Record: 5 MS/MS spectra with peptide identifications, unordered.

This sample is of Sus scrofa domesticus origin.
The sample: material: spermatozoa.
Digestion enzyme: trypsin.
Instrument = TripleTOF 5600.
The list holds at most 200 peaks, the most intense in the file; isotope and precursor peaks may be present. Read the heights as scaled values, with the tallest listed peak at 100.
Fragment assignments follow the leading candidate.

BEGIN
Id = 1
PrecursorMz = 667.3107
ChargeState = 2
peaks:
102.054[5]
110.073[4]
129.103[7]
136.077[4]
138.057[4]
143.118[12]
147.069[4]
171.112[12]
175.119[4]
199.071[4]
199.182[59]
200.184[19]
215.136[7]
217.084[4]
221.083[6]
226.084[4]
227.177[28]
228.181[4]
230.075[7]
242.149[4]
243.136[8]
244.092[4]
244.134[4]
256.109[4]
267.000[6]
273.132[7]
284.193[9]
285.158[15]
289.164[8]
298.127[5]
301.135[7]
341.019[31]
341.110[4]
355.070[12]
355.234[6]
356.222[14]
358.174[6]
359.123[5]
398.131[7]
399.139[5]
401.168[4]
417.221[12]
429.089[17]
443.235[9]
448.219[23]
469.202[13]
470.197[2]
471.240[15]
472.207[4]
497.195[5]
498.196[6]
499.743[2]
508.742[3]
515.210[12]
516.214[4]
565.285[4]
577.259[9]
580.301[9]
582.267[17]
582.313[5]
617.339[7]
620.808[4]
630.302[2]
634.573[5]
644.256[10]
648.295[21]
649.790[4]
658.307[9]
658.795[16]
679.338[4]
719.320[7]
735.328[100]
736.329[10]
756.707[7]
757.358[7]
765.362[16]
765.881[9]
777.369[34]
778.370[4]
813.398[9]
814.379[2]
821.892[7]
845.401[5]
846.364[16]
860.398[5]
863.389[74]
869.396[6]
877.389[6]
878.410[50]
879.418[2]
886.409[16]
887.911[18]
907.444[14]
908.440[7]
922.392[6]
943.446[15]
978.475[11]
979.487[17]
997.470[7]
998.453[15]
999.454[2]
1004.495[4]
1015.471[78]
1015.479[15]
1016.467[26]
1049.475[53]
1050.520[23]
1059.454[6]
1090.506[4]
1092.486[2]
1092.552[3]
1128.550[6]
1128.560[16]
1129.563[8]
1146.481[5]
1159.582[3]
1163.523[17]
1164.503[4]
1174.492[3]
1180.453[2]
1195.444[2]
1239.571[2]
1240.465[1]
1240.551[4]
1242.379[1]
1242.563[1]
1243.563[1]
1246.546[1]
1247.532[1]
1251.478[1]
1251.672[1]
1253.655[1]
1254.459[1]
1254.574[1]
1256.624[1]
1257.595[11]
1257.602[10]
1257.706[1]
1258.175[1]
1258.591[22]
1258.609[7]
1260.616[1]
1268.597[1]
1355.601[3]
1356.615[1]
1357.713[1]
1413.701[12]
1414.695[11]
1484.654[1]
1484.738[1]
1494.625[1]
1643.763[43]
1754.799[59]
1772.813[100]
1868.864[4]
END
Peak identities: 735.33 (y7+), 863.39 (y8+), 1049.48 (y9+), 448.22 (y4+), 1258.59 (y11-H2O+), 648.30 (y6+), 1163.52 (y10+), 582.27 (y10++), 658.80 (prec-NH3++), 846.36 (y8-NH3+), 886.41 (b8+), 943.45 (b9+), 471.24 (b4+), 285.16 (b3+), 171.11 (b2+), 143.12 (a2+), 736.33 (y7+ M+1), 658.31 (prec-H2O++), 577.26 (y5+), 757.36 (b7+), 869.40 (b8-NH3+), 102.05 (immonium E), 1146.48 (y10-NH3+), 175.12 (y1+), 630.30 (y11-NH3++)
Possible peptides:
1. GLNWQSAEGSER (99%)
Calculated monoisotopic mass: 1332.6058 Da; Precursor neutral mass: 1332.607 Da

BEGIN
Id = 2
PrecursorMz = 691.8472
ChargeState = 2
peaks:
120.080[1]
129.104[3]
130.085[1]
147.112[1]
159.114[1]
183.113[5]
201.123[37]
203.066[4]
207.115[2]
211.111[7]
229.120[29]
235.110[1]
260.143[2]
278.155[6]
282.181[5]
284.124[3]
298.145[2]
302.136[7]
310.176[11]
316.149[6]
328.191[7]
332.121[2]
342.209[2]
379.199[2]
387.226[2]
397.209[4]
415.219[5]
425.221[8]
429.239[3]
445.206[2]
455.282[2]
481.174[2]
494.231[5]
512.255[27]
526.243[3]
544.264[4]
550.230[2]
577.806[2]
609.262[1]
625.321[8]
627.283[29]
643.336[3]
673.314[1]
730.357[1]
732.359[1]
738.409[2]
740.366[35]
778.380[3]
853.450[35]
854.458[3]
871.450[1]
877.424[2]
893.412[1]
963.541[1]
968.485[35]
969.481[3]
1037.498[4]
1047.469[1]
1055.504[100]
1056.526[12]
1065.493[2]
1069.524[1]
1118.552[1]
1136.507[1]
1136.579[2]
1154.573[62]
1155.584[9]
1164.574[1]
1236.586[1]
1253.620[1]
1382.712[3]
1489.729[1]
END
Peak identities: 1055.50 (y9+), 1154.57 (y10+), 201.12 (a2+), 968.49 (y8+), 740.37 (y6+), 853.45 (y7+), 229.12 (b2+), 627.28 (y5+), 512.26 (y4+), 310.18 (b3-H2O+), 1155.58 (y10+ M+1), 425.22 (y3+), 625.32 (b6-H2O+), 211.11 (b2-H2O+), 302.14 (int(VSD)), 328.19 (b3+), 316.15 (int(SDL)), 278.16 (y2+), 415.22 (b4+), 203.07 (int(SD)), 397.21 (b4-H2O+), 1037.50 (y9-H2O+), 284.12 (int(VSD-H2O)), 429.24 (int(SDLI)), 643.34 (b6+), 969.48 (y8+ M+1), 129.10 (y1-H2O+), 854.46 (y7+ M+1), 1136.58 (y10-H2O+), 738.41 (b7-H2O+), 207.12 (int(SF-CO)), 260.14 (y2-H2O+), 387.23 (a4+), 481.17 (int(DSFM)), 609.26 (y5-H2O+), 147.11 (y1+), 235.11 (int(SF)), 871.45 (b8+), 120.08 (immonium F), 130.09 (y1-NH3+), 1253.62 (y11+), 1236.59 (b11+)
Possible peptides:
1. EVVSDLIDSFMK (99%)
Calculated monoisotopic mass: 1381.6799 Da; Precursor neutral mass: 1381.680 Da

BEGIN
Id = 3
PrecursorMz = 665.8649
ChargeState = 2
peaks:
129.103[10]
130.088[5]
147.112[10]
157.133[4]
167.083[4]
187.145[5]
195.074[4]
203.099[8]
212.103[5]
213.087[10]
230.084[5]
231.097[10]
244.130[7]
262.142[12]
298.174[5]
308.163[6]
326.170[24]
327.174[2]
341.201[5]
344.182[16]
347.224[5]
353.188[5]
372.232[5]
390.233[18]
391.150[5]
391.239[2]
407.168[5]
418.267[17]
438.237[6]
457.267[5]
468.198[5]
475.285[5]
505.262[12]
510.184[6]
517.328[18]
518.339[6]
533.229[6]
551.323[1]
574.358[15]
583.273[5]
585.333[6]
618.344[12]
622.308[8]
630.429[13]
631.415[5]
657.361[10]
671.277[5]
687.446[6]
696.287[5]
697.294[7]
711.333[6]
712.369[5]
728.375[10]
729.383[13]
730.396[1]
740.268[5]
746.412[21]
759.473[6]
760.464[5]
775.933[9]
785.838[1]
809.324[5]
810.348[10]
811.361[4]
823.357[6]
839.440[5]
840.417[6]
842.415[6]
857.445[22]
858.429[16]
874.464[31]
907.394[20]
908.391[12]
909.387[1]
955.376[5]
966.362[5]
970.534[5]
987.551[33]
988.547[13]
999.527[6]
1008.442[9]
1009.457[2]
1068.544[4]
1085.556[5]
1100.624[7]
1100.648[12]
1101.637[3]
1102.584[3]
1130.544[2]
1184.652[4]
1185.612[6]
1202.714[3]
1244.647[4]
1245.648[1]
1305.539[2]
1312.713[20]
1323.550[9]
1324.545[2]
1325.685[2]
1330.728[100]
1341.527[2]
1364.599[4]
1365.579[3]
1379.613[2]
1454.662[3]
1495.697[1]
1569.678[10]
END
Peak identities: 1330.73 (prec+), 987.55 (y8+), 874.46 (y7+), 326.17 (b3-H2O+), 857.45 (y7-NH3+), 746.41 (y6+), 390.23 (y3+), 344.18 (b3+), 729.38 (y6-NH3+), 988.55 (y8+ M+1), 262.14 (y2+), 618.34 (y5+), 505.26 (y4+), 213.09 (b2-H2O+), 129.10 (y1-H2O+), 147.11 (y1+), 231.10 (b2+), 657.36 (prec-NH3++), 203.10 (a2+), 1100.62 (y9+), 244.13 (y2-H2O+), 585.33 (b5+), 130.09 (y1-NH3+), 457.27 (b4+), 970.53 (y8-NH3+), 372.23 (y3-H2O+), 1184.65 (y10-NH3+), 1101.64 (y9+ M+1), 391.24 (y3+ M+1), 327.17 (b3-H2O+ M+1)
Possible peptides:
1. ETLLQQLDKDK (99%)
Calculated monoisotopic mass: 1329.7140 Da; Precursor neutral mass: 1329.715 Da

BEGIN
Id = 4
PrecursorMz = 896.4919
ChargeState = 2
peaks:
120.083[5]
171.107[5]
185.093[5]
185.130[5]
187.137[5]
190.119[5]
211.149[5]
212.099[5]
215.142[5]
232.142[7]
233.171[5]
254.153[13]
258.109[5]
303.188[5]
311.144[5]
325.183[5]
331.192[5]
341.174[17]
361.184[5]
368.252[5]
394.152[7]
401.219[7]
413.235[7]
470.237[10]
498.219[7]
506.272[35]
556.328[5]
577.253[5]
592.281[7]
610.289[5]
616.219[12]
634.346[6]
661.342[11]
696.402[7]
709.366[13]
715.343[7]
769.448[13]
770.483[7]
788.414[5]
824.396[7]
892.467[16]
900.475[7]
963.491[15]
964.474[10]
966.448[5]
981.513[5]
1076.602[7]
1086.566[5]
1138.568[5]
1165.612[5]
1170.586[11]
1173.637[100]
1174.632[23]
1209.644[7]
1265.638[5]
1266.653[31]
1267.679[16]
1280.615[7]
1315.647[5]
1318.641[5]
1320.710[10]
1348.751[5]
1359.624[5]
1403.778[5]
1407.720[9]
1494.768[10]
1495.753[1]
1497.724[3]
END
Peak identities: 1173.64 (b11+), 506.27 (y4+), 1174.63 (b11+ M+1), 892.47 (y7+), 963.49 (y8+), 1320.71 (y11+), 1494.77 (y13+), 1407.72 (y12+), 1076.60 (y9+), 120.08 (immonium F), 185.13 (b2+), 788.41 (y6-NH3+)
Possible peptides:
1. IALSSFPIASWLPAYR (99%)
Calculated monoisotopic mass: 1790.9719 Da; Precursor neutral mass: 1790.969 Da

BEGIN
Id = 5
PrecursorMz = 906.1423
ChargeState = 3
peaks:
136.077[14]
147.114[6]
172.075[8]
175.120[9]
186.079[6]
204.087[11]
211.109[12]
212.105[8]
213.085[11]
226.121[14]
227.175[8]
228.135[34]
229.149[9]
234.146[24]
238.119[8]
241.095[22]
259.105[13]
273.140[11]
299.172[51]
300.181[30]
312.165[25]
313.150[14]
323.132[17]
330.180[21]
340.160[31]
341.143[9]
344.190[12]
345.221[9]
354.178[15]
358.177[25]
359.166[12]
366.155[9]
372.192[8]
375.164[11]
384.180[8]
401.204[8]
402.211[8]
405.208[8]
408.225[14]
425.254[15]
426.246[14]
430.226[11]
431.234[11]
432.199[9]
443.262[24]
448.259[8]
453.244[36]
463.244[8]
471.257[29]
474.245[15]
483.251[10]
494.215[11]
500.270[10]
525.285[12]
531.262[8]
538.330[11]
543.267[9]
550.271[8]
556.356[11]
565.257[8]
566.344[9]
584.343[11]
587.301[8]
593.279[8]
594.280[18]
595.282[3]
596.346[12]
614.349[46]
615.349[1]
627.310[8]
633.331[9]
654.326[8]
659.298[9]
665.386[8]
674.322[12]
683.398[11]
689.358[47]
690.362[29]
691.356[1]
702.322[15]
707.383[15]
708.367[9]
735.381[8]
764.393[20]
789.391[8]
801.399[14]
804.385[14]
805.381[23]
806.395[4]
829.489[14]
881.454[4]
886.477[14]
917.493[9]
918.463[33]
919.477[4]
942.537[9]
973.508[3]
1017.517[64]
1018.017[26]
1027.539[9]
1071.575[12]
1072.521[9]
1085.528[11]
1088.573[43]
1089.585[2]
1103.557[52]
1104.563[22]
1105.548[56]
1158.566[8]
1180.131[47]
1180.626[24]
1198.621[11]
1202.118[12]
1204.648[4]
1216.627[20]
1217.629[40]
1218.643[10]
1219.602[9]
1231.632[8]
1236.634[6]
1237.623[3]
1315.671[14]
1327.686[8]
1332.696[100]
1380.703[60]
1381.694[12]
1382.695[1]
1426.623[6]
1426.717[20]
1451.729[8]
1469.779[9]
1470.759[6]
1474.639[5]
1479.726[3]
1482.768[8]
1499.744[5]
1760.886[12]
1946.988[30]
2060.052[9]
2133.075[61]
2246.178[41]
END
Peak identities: 1332.70 (y12+), 1017.52 (y19++), 2133.08 (y20+), 1180.13 (y22++), 689.36 (y6-H2O+), 1088.57 (y10+), 2246.18 (y21+), 1217.63 (y11-H2O+), 453.24 (b6-H2O+), 228.14 (int(NL)), 340.16 (b5-H2O+), 1946.99 (y18+), 471.26 (b6+), 690.36 (y6-H2O+ M+1), 1018.02 (y19++ M+1), 358.18 (b5+), 443.26 (a6+), 234.15 (y2+), 1180.63 (y22++ M+1), 241.10 (b4-H2O+), 330.18 (a5+), 764.39 (y7+), 707.38 (y6+), 1315.67 (y12-NH3+), 136.08 (immonium Y), 259.11 (b4+), 1760.89 (y16+), 430.23 (y4-NH3+), 431.23 (int(LGPY)), 584.34 (b7+), 683.40 (b8+), 1218.64 (y11-H2O+ M+1), 1469.78 (y13+), 212.11 (int(PN)), 172.08 (b3+), 227.18 (int(LI)), 735.38 (y13++), 1451.73 (y13-H2O+), 147.11 (y1+), 973.51 (y9-H2O+), 1089.59 (y10+ M+1)
Possible peptides:
1. GGGSVLIVSSVGAYHPFPNLGPYNVSK (99%)
Calculated monoisotopic mass: 2715.4021 Da; Precursor neutral mass: 2715.405 Da